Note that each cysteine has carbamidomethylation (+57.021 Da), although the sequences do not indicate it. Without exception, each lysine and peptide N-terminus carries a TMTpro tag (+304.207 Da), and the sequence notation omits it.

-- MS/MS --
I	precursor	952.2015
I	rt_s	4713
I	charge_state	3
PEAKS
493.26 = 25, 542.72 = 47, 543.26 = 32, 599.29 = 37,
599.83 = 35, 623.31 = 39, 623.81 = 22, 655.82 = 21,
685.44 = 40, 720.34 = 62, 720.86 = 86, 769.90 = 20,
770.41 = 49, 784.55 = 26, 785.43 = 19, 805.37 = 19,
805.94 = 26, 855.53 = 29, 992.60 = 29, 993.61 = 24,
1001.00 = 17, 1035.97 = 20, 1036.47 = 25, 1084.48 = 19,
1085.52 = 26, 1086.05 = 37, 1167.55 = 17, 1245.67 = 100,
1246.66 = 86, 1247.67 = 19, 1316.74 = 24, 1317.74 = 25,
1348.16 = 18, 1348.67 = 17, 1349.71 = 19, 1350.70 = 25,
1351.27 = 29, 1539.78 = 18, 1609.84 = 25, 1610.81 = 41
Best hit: EVHDEAVLLEVAPGVHAVYAK (99%)
Intensity explained: 59%
Source protein: Preprotein translocase subunit YajC (KY5_1301c, A0A291Q3N5)
Protein positions: 55-75
Species: Streptomyces formicae
Measured neutral mass: 2853.583 Da
Residues the ladder does not order: E1-A6, P13-V15, A20-K21
Assigned peaks: 493.26 b6^2, 542.72 b7^2, 599.29 b8^2, 655.82 b9^2, 685.44 y3, 720.86 b10^2, 770.41 b11^2, 784.55 y4, 805.94 b12^2, 855.53 y5, 992.60 y6, 1001.00 b16^2, 1036.47 b17^2, 1084.48 b7, 1086.05 b18^2, 1167.55 b19^2, 1245.67 y9, 1246.66 y9+i, 1316.74 y10, 1609.84 b12

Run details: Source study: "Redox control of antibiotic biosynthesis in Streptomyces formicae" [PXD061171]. Source species: Streptomyces formicae. For digestion, trypsin was used. Precursors were fragmented using CID; instrument: Orbitrap Eclipse. MS2 resolution: low (0.5 m/z tolerance).